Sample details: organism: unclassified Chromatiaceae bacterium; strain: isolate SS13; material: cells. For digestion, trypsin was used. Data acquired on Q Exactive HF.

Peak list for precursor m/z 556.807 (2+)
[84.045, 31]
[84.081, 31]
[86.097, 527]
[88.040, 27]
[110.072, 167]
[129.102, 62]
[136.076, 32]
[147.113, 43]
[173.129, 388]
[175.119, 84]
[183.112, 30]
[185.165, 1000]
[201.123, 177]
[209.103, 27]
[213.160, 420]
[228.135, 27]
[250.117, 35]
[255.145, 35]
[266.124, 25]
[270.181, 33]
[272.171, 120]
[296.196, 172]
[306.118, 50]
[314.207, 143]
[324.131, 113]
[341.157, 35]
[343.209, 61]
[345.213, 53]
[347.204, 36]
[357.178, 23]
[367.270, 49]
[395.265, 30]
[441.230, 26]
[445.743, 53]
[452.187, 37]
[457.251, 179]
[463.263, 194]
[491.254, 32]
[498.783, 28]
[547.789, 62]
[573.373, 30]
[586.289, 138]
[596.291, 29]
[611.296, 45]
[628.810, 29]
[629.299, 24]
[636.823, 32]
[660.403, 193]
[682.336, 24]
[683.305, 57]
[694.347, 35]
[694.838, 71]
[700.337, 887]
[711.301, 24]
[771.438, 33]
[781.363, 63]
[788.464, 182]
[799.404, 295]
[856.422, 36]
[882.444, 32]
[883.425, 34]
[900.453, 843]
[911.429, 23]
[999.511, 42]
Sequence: LVTVNENAPR
ID confidence: almost certain, 99%
Modified residues: none; Formula: C47H81N15O16; Monoisotopic mass: 1111.5986 Da; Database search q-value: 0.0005; Neutral mass: 1111.599 Da; Stretches of unproven order: L1-V2
Marked peaks:
[84.045, 31] "imm E-H2O"
[84.081, 31] "none"
[86.097, 527] "imm L/I"
[88.040, 27] "none"
[110.072, 167] "none"
[129.102, 62] "none"
[136.076, 32] "none"
[147.113, 43] "none"
[173.129, 388] "int(VT-CO)"
[175.119, 84] "y1+"
[183.112, 30] "int(VT-H2O)"
[185.165, 1000] "a2+"
[201.123, 177] "int(VT)"
[209.103, 27] "none"
[213.160, 420] "b2+"
[228.135, 27] "none"
[250.117, 35] "none"
[255.145, 35] "y2-NH3+"
[266.124, 25] "none"
[270.181, 33] "none"
[272.171, 120] "y2+"
[296.196, 172] "b3-H2O+"
[306.118, 50] "none"
[314.207, 143] "b3+"
[324.131, 113] "none"
[341.157, 35] "none"
[343.209, 61] "y3+"
[345.213, 53] "none"
[347.204, 36] "none"
[357.178, 23] "none"
[367.270, 49] "none"
[395.265, 30] "b4-H2O+"
[441.230, 26] "none"
[445.743, 53] "none"
[452.187, 37] "none"
[457.251, 179] "y4+"
[463.263, 194] "none"
[491.254, 32] "y9-H2O++"
[498.783, 28] "none"
[547.789, 62] "none"
[573.373, 30] "none"
[586.289, 138] "y5+"
[596.291, 29] "none"
[611.296, 45] "none"
[628.810, 29] "none"
[629.299, 24] "none"
[636.823, 32] "none"
[660.403, 193] "none"
[682.336, 24] "none"
[683.305, 57] "y6-NH3+"
[694.347, 35] "none"
[694.838, 71] "none"
[700.337, 887] "y6+"
[711.301, 24] "none"
[771.438, 33] "none"
[781.363, 63] "none"
[788.464, 182] "none"
[799.404, 295] "y7+"
[856.422, 36] "none"
[882.444, 32] "y8-H2O+"
[883.425, 34] "y8-NH3+"
[900.453, 843] "y8+"
[911.429, 23] "none"
[999.511, 42] "none"